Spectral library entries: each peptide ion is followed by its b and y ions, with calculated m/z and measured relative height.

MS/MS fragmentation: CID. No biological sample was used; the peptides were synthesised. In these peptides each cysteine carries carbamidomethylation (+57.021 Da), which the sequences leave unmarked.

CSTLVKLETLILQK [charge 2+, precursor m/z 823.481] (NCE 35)
#1 248.070  2 <b2>
#2 275.171  5 <y2>
#3 349.118  9 <b3>
#4 388.255  23 <y3>
#5 401.728  4 <b7²⁺>
#6 462.202  10 <b4>
#7 501.340  18 <y4>
#8 516.773  6 <b9²⁺>
#9 543.350  11 <y9²⁺>
#10 561.270  21 <b5>
#11 573.315  9 <b10²⁺>
#12 592.884  4 <y10²⁺>
#13 614.424  11 <y5>
#14 629.857  11 <b11²⁺>
#15 649.426  5 <y11²⁺>
#16 686.399  5 <b12²⁺>
#17 689.365  5 <b6>
#18 699.950  14 <y12²⁺>
#19 715.471  27 <y6>
#20 743.466  7 <y13²⁺>
#21 750.429  5 <b13²⁺>
#22 802.449  38 <b7>
#23 844.514  29 <y7>
#24 931.492  17 <b8>
#25 957.598  61 <y8>
#26 1032.539  10 <b9>
#27 1085.693  100 <y9>
#28 1145.623  26 <b10>
#29 1184.761  37 <y10>
#30 1258.708  41 <b11>
#31 1297.845  7 <y11>
#32 1371.792  24 <b12>
#33 1398.893  3 <y12>
#34 1499.850  9 <b13>

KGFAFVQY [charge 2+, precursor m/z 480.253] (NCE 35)
#1 182.081  45 <y1>
#2 310.140  16 <y2>
#3 325.687  5 <b6²⁺>
#4 333.192  2 <b3>
#5 389.716  23 <b7²⁺>
#6 404.229  9 <b4>
#7 409.208  10 <y3>
#8 551.298  19 <b5>
#9 556.277  5 <y4>
#10 650.366  43 <b6>
#11 778.425  100 <b7>

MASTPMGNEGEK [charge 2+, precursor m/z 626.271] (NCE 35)
#1 203.085  8 <b2>
#2 290.117  3 <b3>
#3 333.177  3 <y3>
#4 391.165  8 <b4>
#5 431.192  21 <y8²⁺>
#6 462.219  3 <y4>
#7 481.716  7 <y9²⁺>
#8 525.232  7 <y10²⁺>
#9 560.751  15 <y11²⁺>
#10 576.262  2 <y5>
#11 633.284  5 <y6>
#12 764.324  3 <y7>
#13 861.377  100 <y8>
#14 919.365  3 <b9>
#15 962.425  10 <y9>
#16 1049.457  20 <y10>
#17 1105.429  3 <b11>
#18 1120.494  3 <y11>

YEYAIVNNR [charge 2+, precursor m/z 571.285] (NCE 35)
#1 289.162  4 <y2>
#2 293.113  43 <b2>
#3 308.182  1 <y5²⁺>
#4 343.701  2 <y6²⁺>
#5 403.205  39 <y3>
#6 425.233  15 <y7²⁺>
#7 456.177  27 <b3>
#8 489.754  4 <y8²⁺>
#9 502.273  100 <y4>
#10 527.214  36 <b4>
#11 615.357  60 <y5>
#12 640.298  40 <b5>
#13 686.394  45 <y6>
#14 739.366  31 <b6>
#15 849.458  88 <y7>
#16 853.409  4 <b7>
#17 978.500  2 <y8>

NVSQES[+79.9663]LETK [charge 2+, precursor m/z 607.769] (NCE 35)
#1 214.119  11 <b2>
#2 248.160  4 <y2>
#3 301.151  1 <b3>
#4 377.203  2 <y3>
#5 457.697  1 <y7²⁺>
#6 490.287  2 <y4>
#7 501.213  4 <y8²⁺>
#8 550.747  13 <y9²⁺>
#9 558.252  100 <b5>
#10 657.286  5 <y5>
#11 786.328  3 <y6>
#12 914.387  1 <y7>
#13 967.377  2 <b8>
#14 1001.419  41 <y8>
#15 1068.425  2 <b9>

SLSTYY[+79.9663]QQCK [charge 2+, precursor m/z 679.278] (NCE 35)
#1 201.123  4 <b2>
#2 288.155  6 <b3>
#3 307.143  5 <y2>
#4 389.203  2 <b4>
#5 435.202  5 <y3>
#6 485.180  13 <y6²⁺>
#7 535.704  16 <y7²⁺>
#8 552.266  12 <b5>
#9 563.261  13 <y4>
#10 579.220  100 <y8²⁺>
#11 635.762  4 <y9²⁺>
#12 795.296  3 <b6>
#13 806.290  65 <y5>
#14 923.355  2 <b7>
#15 969.354  40 <y6>
#16 1051.413  4 <b8>
#17 1070.401  24 <y7>
#18 1157.433  32 <y8>
#19 1211.444  5 <b9>

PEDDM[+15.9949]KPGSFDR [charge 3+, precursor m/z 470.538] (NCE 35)
#1 175.119  10 <y1>
#2 227.103  18 <b2>
#3 262.627  1 <y4²⁺>
#4 290.146  1 <y2>
#5 339.664  55 <y6²⁺>
#6 342.130  11 <b3>
#7 366.647  5 <b6²⁺>
#8 403.711  9 <y7²⁺>
#9 415.173  4 <b7²⁺>
#10 437.214  12 <y3>
#11 443.684  23 <b8²⁺>
#12 457.157  45 <b4>
#13 477.229  24 <y8²⁺>
#14 524.246  6 <y4>
#15 534.743  18 <y9²⁺>
#16 560.734  27 <b10²⁺>
#17 581.268  19 <y5>
#18 592.256  100 <y10²⁺>
#19 604.192  9 <b5>
#20 618.248  26 <b11²⁺>
#21 656.777  53 <y11²⁺>
#22 678.321  89 <y6>
#23 732.287  14 <b6>
#24 806.416  2 <y7>

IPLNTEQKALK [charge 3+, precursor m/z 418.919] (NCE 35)
#1 147.113  5 <y1>
#2 211.144  4 <b2>
#3 260.197  6 <y2>
#4 324.228  3 <b3>
#5 331.234  11 <y3>
#6 358.719  3 <y6²⁺>
#7 409.243  2 <y7²⁺>
#8 462.761  5 <b8²⁺>
#9 466.264  5 <y8²⁺>
#10 498.280  3 <b9²⁺>
#11 522.806  14 <y9²⁺>
#12 554.822  8 <b10²⁺>
#13 571.332  100 <y10²⁺>
#14 931.521  1 <y8>

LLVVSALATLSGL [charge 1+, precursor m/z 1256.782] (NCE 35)
#1 425.312  1 <b4>
#2 512.344  1 <b5>
#3 583.381  5 <b6>
#4 674.408  5 <y7>
#5 696.465  8 <b7>
#6 745.445  2 <y8>
#7 767.503  8 <b8>
#8 832.477  9 <y9>
#9 868.550  20 <b9>
#10 931.546  4 <y10>
#11 981.634  33 <b10>
#12 1030.614  4 <y11>
#13 1068.666  46 <b11>
#14 1125.688  100 <b12>
#15 1143.698  39 <y12>

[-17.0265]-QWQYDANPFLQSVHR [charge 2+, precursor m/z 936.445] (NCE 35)
#1 298.119  4 <b2>
#2 312.178  4 <y2>
#3 411.246  3 <y3>
#4 426.177  30 <b3>
#5 492.275  3 <y8²⁺>
#6 498.278  15 <y4>
#7 549.296  1 <y9²⁺>
#8 584.815  8 <y10²⁺>
#9 589.241  14 <b4>
#10 626.337  19 <y5>
#11 642.328  1 <y11²⁺>
#12 704.267  18 <b5>
#13 723.860  10 <y12²⁺>
#14 739.421  13 <y6>
#15 775.305  14 <b6>
#16 787.889  1 <y13²⁺>
#17 880.929  3 <y14²⁺>
#18 886.489  8 <y7>
#19 889.348  6 <b7>
#20 983.542  100 <y8>
#21 986.400  3 <b8>
#22 1097.585  27 <y9>
#23 1133.469  4 <b9>
#24 1168.622  19 <y10>
#25 1246.553  2 <b10>
#26 1283.649  12 <y11>
#27 1446.712  4 <y12>
#28 1697.771  6 <b14>

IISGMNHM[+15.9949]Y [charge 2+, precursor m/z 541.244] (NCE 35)
#1 182.081  2 <y1>
#2 227.175  22 <b2>
#3 314.207  4 <b3>
#4 329.117  1 <y2>
#5 428.160  10 <y7²⁺>
#6 450.707  10 <b8²⁺>
#7 466.175  2 <y3>
#8 484.702  3 <y8²⁺>
#9 502.269  3 <b5>
#10 580.218  6 <y4>
#11 711.259  3 <y5>
#12 753.371  2 <b7>
#13 768.280  9 <y6>
#14 855.312  100 <y7>
#15 900.407  2 <b8>
#16 968.396  2 <y8>